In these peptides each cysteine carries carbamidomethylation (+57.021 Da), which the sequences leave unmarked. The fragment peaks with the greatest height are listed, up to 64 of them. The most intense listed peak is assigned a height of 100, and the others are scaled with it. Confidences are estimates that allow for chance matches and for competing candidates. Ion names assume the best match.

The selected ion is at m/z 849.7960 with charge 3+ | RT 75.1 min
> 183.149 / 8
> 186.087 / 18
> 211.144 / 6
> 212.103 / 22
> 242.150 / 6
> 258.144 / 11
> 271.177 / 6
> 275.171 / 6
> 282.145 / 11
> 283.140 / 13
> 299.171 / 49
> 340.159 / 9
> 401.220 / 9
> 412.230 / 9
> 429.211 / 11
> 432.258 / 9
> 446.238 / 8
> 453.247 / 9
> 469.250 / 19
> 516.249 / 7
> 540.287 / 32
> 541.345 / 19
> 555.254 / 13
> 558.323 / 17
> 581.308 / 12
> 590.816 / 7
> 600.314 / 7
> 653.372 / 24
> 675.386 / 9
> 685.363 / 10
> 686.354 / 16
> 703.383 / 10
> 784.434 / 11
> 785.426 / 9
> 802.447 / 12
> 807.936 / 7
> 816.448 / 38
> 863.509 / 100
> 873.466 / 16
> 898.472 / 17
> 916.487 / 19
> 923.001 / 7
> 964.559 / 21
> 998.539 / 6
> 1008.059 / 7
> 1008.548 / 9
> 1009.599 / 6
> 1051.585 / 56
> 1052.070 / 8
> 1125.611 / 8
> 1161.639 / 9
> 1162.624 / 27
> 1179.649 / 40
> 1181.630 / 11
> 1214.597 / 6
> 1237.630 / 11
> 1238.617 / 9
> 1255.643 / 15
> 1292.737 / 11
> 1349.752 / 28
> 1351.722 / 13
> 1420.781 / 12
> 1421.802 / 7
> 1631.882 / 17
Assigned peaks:
y2 +QK 275.171
y3 +H 412.230
y4 +G 469.250
y5 +A 540.287
y6 +I 653.372
y8 +PI 863.509
y8++ 432.258
y9 +T 964.559
y10 +S 1051.585
y11 +Q 1179.649
y12 +I 1292.737
y13 +G 1349.752
y13++ 675.386
y14 +A 1420.781
y16 +PN 1631.882
y16++ 816.448
y17++ +N 873.466
y18++ +V 923.001
y20++ +GI 1008.059
b2 +QG 186.087
b3 +L 299.171
b4 +F 446.238
b7 +SGI 703.383
b8 +V 802.447
b9 +N 916.487
b13 1255.643
y2-NH3 258.144
y11-H2O 1161.639
y11-NH3 1162.624
y16-NH3++ 807.936
b3-NH3 282.145
b4-NH3 429.211
b5-NH3 516.249
b7-H2O 685.363
b7-NH3 686.354
b8-H2O 784.434
b8-NH3 785.426
b9-H2O 898.472
b13-H2O 1237.630
b13-NH3 1238.617
a3 271.177
internal PI-CO 183.149
internal PI 211.144
internal NP 212.103
internal IQ 242.150
internal PNA 283.140
internal PNAG 340.159
internal PNAGI 453.247
Peptide call: QGLFSGIVNPNAGIQSTPIIAGHQK (prob. 99%)
Chemical formula: C113H183N33O34
Monoisotopic mass: 2546.3605 Da
Precursor mass error: +2.2 ppm
Cleavages seen: 19 of 24
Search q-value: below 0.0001
Protein match: Apolipophorins (100120378, A0A7M7G5E8)
Species: Nasonia vitripennis
Neutral mass: 2546.366 Da

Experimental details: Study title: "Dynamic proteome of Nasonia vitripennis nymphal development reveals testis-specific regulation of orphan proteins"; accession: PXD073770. Taxon: Nasonia vitripennis. Cleavage enzyme: trypsin. Data were collected on Q Exactive HF.